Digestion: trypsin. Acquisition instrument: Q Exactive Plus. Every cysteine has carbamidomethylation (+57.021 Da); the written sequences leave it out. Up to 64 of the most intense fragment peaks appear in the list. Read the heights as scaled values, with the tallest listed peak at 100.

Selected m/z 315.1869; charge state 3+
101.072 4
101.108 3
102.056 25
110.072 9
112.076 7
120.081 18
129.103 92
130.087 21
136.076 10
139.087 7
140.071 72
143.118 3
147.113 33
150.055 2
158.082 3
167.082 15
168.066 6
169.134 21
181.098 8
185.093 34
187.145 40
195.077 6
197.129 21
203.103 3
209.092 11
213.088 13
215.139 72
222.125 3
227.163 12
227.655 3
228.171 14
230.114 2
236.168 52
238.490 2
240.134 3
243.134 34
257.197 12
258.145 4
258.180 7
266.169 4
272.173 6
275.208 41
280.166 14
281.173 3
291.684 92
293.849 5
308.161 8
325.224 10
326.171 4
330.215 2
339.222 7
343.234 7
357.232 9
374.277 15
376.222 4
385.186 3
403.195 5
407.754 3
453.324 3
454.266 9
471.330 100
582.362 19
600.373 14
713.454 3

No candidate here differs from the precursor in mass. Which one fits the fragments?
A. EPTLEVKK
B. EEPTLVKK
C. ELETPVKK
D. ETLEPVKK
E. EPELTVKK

Candidate D.

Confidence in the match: 99%
Identified fragments: 101.108 [imm. K] | 102.056 [a1] | 129.103 [y1-H2O] | 130.087 [y1-NH3] | 147.113 [y1] | 169.134 [internal PV-CO] | 187.145 [internal TL-CO] | 197.129 [internal PV] | 203.103 [a2] | 213.088 [b2-H2O] | 215.139 [internal TL] | 227.655 [y4-NH3++] | 228.171 [internal VK] | 236.168 [y4++] | 238.490 [y6+++] | 243.134 [internal LE] | 257.197 [y2-H2O] | 258.180 [y2-NH3] | 272.173 [y7+++] | 275.208 [y2] | 291.684 [y5-H2O++] | 325.224 [internal PVK] | 326.171 [b3-H2O] | 357.232 [y6++] | 374.277 [y3] | 407.754 [y7++] | 454.266 [internal EPVK] | 471.330 [y4] | 582.362 [y5-H2O] | 600.373 [y5] | 713.454 [y6]